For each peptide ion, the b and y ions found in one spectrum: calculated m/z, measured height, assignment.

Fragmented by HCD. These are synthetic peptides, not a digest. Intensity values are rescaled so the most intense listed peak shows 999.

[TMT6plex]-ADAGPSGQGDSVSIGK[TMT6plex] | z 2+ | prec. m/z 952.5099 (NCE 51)
[301.21,250] = b1
[376.28,70] = y1
[416.23,999] = b2
[433.30,160] = y2
[487.27,190] = b3
[544.29,210] = b4
[546.38,30] = y3
[633.41,40] = y4
[641.35,20] = b5
[728.38,30] = b6
[785.40,20] = b7
[1085.51,20] = b10

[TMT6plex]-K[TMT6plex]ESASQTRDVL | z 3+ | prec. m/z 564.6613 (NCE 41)
[132.10,375] = y1
[231.17,234] = y2
[294.22,250] = b1++
[358.74,656] = b2++
[402.26,406] = b3++
[437.77,406] = b4++
[481.29,828] = b5++
[502.30,125] = y4
[545.32,999] = b6++
[587.43,141] = b1
[595.84,515] = b7++
[603.35,234] = y5
[731.40,141] = y6
[818.44,312] = y7
[889.47,203] = y8
[976.51,406] = y9
[1105.55,218] = y10

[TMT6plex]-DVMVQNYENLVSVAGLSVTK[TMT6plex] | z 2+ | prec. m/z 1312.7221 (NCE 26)
[345.20,322] = b1
[376.28,440] = y1
[444.27,390] = b2
[477.32,457] = y2
[575.31,474] = b3
[576.39,288] = y3
[663.42,745] = y4
[674.37,576] = b4
[802.43,559] = b5
[833.53,779] = y6
[904.57,880] = y7
[916.48,288] = b6
[1003.63,237] = y8
[1079.54,271] = b7
[1090.67,999] = y9
[1189.74,322] = y10
[1208.58,186] = b8
[1322.62,152] = b9
[1435.71,220] = b10
[1534.78,169] = b11

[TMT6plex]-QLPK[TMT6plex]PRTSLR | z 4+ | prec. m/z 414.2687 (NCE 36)
[175.12,825] = y1
[288.20,76] = y2
[358.23,999] = b1
[365.22,174] = y6++
[375.24,130] = y3
[393.60,76] = b6+++
[395.25,119] = y8+++
[427.28,54] = b7+++
[432.95,109] = y9+++
[456.29,239] = b8+++
[463.32,662] = b4++
[471.31,803] = b2
[476.28,304] = y4
[493.99,239] = b9+++
[592.38,130] = y8++
[640.42,109] = b7++
[648.92,119] = y9++
[683.93,33] = b8++

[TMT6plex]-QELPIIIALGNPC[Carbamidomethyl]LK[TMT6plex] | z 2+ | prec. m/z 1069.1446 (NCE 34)
[358.23,210] = b1
[376.28,250] = y1
[487.27,709] = b2
[489.36,100] = y2
[600.36,999] = b3
[649.39,20] = y3
[697.41,80] = b4
[746.44,609] = y4
[810.49,250] = b5
[860.49,110] = y5
[917.51,290] = y6
[923.58,270] = b6
[1030.59,140] = y7
[1036.66,200] = b7
[1101.63,230] = y8
[1107.70,150] = b8
[1214.71,130] = y9
[1220.78,90] = b9
[1277.80,30] = b10
[1327.80,80] = y10
[1391.85,70] = b11
[1440.88,10] = y11
[1537.93,210] = y12
[1651.02,30] = y13

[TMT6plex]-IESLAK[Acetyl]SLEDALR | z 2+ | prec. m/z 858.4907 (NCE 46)
[175.12,999] = y1
[288.20,100] = y2
[343.25,360] = b1
[359.24,859] = y3
[472.30,480] = b2
[474.27,180] = y4
[559.33,490] = b3
[603.31,30] = y5
[672.41,390] = b4
[743.45,330] = b5
[803.43,40] = y7
[913.56,100] = b6
[973.53,40] = y8
[1000.59,70] = b7
[1044.57,40] = y9
[1157.65,40] = y10
[1244.68,40] = y11

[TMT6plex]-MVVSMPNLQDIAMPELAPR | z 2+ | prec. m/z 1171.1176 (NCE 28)
[272.17,115] = y2
[361.21,230] = b1
[456.29,115] = y4
[460.28,640] = b2
[559.35,602] = b3
[646.38,563] = b4
[682.39,295] = y6
[777.42,999] = b5
[813.43,115] = y7
[884.47,115] = y8
[997.55,448] = y9
[1112.58,154] = y10
[1344.69,192] = b10
[1528.81,154] = b12
[1564.82,730] = y14
[1659.85,115] = b13
[1881.96,128] = y17

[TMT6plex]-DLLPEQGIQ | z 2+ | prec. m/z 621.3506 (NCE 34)
[147.08,559] = y1
[260.16,70] = y2
[345.20,110] = b1
[445.24,20] = y4
[458.28,240] = b2
[571.37,999] = b3
[668.42,30] = b4
[671.34,30] = y6
[797.46,200] = b5
[925.52,90] = b6
[982.54,410] = b7
[1095.62,60] = b8

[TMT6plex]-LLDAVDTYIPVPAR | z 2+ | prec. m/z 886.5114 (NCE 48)
[175.12,629] = y1
[246.16,34] = y2
[343.21,415] = y3
[343.25,741] = b1
[442.28,45] = y4
[456.34,236] = b2
[539.33,359] = y5
[571.37,999] = b3
[642.40,494] = b4
[652.41,56] = y6
[741.47,168] = b5
[815.48,45] = y7
[856.50,460] = b6
[916.53,281] = y8
[957.55,135] = b7
[1031.55,34] = y9
[1120.61,34] = b8
[1201.66,79] = y11
[1316.68,22] = y12
[1429.77,11] = y13

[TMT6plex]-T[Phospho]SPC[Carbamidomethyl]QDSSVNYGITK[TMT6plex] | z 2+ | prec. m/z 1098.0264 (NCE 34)
[376.28,849] = y1
[411.18,679] = b1
[477.32,999] = y2
[498.22,260] = b2
[590.41,220] = y3
[647.43,759] = y4
[810.49,450] = y5
[849.42,60] = y13++
[924.54,609] = y6
[998.39,170] = b6
[1023.60,170] = y7
[1110.64,170] = y8
[1197.67,639] = y9
[1312.69,140] = y10
[1440.75,80] = y11
[1600.78,50] = y12
[1697.84,190] = y13
[1784.87,110] = y14

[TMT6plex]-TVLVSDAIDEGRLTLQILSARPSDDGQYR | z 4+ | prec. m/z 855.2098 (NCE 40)
[175.12,624] = y1
[331.22,375] = b1
[338.18,62] = y2
[430.29,375] = b2
[523.26,999] = y4
[543.37,645] = b3
[582.77,42] = y10++
[638.29,458] = y5
[642.44,375] = b4
[716.05,229] = y19+++
[729.47,83] = b5
[739.37,42] = y13++
[743.41,83] = b12++
[759.06,541] = y20+++
[803.40,62] = y14++
[827.81,83] = b21+++
[844.50,645] = b6
[850.48,83] = b14++
[858.78,395] = y23+++
[859.94,104] = y15++
[897.12,42] = y24+++
[907.02,83] = b15++
[910.47,166] = y16++
[915.53,312] = b7
[926.13,62] = y25+++
[927.52,166] = b24+++
[937.40,583] = y8
[965.86,229] = b25+++
[967.01,146] = y17++
[971.05,312] = b16++
[996.85,104] = y27+++
[1027.59,166] = b17++
[1029.87,62] = y28+++
[1073.57,83] = y19++
[1143.65,250] = b9
[1272.69,83] = b10

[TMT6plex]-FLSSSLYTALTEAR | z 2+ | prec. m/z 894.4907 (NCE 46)
[175.12,939] = y1
[246.16,869] = y2
[375.20,160] = y3
[377.24,999] = b1
[476.25,100] = y4
[490.32,390] = b2
[577.35,280] = b3
[589.33,70] = y5
[606.32,10] = y11++
[660.37,100] = y6
[664.39,270] = b4
[751.42,709] = b5
[761.42,70] = y7
[864.50,390] = b6
[924.48,60] = y8
[1027.57,110] = b7
[1037.56,30] = y9
[1124.59,30] = y10
[1128.61,50] = b8
[1199.65,10] = b9
[1211.63,30] = y11
[1298.66,50] = y12
[1411.74,30] = y13